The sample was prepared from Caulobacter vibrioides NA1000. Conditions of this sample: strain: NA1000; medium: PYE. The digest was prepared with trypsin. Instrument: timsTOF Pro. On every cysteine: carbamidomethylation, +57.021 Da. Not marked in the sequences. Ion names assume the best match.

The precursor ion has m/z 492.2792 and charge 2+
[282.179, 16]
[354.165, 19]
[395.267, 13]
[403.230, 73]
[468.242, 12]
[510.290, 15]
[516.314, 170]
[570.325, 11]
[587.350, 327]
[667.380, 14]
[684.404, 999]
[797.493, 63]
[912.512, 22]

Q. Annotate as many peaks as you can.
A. 684.40 (y6); 587.35 (y5); 516.31 (y4); 403.23 (y3); 797.49 (y7); 912.51 (y8); 282.18 (internal-LPA); 510.29 (internal-PALLD); 667.38 (y6-NH3); 395.27 (internal-LPAL); 468.24 (b5); 570.33 (y5-NH3)

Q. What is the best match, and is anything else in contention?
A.
1. ADLPALLDR, 0.99